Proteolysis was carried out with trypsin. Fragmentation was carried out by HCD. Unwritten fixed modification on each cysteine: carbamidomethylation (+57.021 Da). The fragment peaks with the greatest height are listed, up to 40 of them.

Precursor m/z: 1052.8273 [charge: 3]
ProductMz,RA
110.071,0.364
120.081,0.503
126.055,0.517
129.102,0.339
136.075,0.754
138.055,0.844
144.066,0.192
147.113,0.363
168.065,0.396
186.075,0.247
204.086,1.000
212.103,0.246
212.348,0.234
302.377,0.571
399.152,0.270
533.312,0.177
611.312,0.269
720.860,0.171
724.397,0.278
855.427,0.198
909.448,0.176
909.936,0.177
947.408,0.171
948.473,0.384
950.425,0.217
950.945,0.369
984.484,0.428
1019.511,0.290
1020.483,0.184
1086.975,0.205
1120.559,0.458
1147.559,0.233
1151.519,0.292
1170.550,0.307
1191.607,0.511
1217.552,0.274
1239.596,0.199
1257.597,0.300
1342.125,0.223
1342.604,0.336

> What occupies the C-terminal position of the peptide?
Lysine, K.

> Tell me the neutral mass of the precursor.
Taking the proton mass 1.00728 off the m/z and then multiplying by 3 gives 3155.460 Da.

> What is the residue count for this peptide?
The peptide is 28 residues long.

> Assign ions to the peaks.
y1+ 147.11, y4+ 533.31, y8+ 948.47, y9+ 1019.51, y10+ 1120.56, y11+ 1191.61, y17++ 950.43, y19++ 1086.98, y20++ 1151.52, y23++ 1342.13, b6+ 611.31, b7+ 724.40, b8+ 855.43, b9+ 984.48, b10+ 1170.55, b11+ 1257.60, y1-H2O+ 129.10, b11-H2O+ 1239.60, int PDGE 399.15, Imm-H 110.07, Imm-F 120.08, Imm-Y 136.08

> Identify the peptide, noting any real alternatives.
TSVSVHLMEWSPDGEYFATAGKDDCLLK (0.99)

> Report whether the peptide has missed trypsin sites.
1, C-terminal to K22.

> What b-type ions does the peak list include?
b6, b7, b8, b9, b10 and b11.